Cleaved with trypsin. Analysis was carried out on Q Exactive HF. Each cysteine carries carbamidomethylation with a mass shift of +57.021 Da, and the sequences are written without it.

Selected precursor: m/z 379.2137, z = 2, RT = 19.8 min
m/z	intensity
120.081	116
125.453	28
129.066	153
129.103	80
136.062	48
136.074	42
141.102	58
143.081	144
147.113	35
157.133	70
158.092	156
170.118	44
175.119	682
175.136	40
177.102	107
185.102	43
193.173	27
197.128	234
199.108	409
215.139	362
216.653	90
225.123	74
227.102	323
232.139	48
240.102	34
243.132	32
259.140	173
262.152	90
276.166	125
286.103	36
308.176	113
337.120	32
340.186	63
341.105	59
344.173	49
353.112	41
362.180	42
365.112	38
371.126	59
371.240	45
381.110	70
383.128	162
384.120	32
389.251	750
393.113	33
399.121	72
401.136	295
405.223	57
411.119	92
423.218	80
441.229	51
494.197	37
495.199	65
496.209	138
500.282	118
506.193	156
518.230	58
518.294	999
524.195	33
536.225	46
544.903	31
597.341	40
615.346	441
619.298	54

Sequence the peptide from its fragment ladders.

The precursor ion (m/z 379.2137, charge 2+) has a neutral mass of 756.413 Da.

y-ion ladder, read starting at the C-terminus, from H2O plus a proton (19.018):
y1 175.119: +156.101 = R
y2 276.166: +101.047 = T
y3 389.251: +113.085 = L/I
y4 518.294: +129.043 = E
y5 615.346: +97.052 = P
Subtract the last y ion from the whole peptide (MH+): 142.07 = perhaps A + A

Sequence with mass gaps: [142.07 Da]PELTR. L stands for leucine or isoleucine, which have the same mass.

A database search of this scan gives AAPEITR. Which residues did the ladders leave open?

AA accounts for the 142.07 gap (calc. 142.074).
Calculated mass 756.413 Da; observed 756.413 Da.

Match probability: 99%
Annotated peaks: 175.119 (y1 +R), 276.166 (y2 +T), 389.251 (y3 +I), 518.294 (y4 +E), 615.346 (y5 +P), 308.176 (y5^2), 143.081 (b2 +AA), 158.092 (y1-NH3), 259.140 (y2-NH3), 371.240 (y3-H2O), 500.282 (y4-H2O), 597.341 (y5-H2O), 197.128 (internal IT-H2O), 199.108 (internal PE-CO), 215.139 (internal IT), 225.123 (internal EI-H2O), 227.102 (internal PE), 243.132 (internal EI), 340.186 (internal PEI)